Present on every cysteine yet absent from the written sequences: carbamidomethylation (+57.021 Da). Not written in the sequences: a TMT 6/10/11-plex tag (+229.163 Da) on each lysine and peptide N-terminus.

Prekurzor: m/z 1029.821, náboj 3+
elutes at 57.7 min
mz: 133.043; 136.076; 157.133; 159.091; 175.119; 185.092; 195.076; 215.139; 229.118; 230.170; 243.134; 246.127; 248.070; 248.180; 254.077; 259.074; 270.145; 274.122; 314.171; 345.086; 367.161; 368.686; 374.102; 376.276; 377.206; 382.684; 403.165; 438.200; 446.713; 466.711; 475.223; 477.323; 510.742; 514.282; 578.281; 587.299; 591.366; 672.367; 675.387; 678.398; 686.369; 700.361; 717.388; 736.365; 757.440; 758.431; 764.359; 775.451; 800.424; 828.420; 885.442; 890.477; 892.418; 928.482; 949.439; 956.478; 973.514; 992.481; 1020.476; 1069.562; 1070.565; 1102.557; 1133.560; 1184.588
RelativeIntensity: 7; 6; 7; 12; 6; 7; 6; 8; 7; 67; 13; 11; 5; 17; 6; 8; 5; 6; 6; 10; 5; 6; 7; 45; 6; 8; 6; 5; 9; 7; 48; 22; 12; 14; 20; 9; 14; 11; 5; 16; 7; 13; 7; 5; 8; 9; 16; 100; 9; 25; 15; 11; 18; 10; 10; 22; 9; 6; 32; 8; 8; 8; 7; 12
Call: M[Oxidation]SNWQGAIDSCLEALEM[Oxidation]DPSNTK
P(correct): 99%
Mods: oxidation on M1 and oxidation on M17
Formula: C123[13C]8H209N31[15N]2O46S3
Monoisotopic mass: 3086.4401 Da
Cleavages seen: 13 of 22
Fragment assignments: 133.04 imm C(cam); 159.09 imm W; 185.09 int(PS); 215.14 int(LE-CO); 229.12 int(ID); 230.17 whole tag; 243.13 int(LE); 246.13 int(CL-CO); 248.07 int(SC); 274.12 int(CL); 314.17 int(LEA); 376.28 y1; 377.21 b1; 403.17 int(CLE); 477.32 y2; 510.74 y7-NH3++; 514.28 b3-CH4SO; 578.28 b3; 591.37 y3; 678.40 y4; 700.36 b4-CH4SO; 736.37 a4; 757.44 y5-H2O; 758.43 y5-NH3; 764.36 b4; 775.45 y5; 828.42 b5-CH4SO; 885.44 b6-CH4SO; 890.48 y6; 892.42 b5; 949.44 b6; 956.48 b7-CH4SO; 973.51 y7-CH4SO; 992.48 a7; 1020.48 b7; 1069.56 b8-CH4SO; 1070.57 b8-CH4SO iso1; 1102.56 y8-CH4SO; 1133.56 b8; 1184.59 b9-CH4SO

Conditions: The sample derives from Rattus norvegicus. Conditions of this sample: material: whole brain. The peptides come from proteins digested with trypsin. The fragmentation method was HCD, and the measurements were made on Orbitrap Fusion.